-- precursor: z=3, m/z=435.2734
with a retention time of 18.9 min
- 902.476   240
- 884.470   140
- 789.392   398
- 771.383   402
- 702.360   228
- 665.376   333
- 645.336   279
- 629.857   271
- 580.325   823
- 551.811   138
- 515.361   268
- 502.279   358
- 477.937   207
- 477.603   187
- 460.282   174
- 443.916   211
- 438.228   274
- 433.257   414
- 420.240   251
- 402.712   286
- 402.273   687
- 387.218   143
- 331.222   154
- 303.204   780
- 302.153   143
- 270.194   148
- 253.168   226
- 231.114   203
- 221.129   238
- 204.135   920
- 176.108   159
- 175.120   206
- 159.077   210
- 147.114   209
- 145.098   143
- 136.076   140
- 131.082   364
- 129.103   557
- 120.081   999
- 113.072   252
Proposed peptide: unidentified
Neutral mass: 1302.798 Da
Part of the spectrum fits: LRYPDGSLVVGK, charge 3, m/z 435.25; its peaks: y1 147.114, y2 204.135, b2 270.194, y3 303.204, y4 402.273, b3 433.257, b5 645.336, b6 702.360, b7 789.392, b8 902.476

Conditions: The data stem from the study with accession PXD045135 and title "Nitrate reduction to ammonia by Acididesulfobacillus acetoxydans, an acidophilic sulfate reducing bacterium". Sample: Acididesulfobacillus acetoxydans. Experimental condition: strain: DSM 29876; material: cells; medium: anoxic basal medium with glycerol and yeast extract; time: mid-exponential phase; treatment: sulfate as electron acceptor (20 mM sulfate). Enzyme used for proteolysis: trypsin. These are HCD spectra acquired on Orbitrap Exploris 480.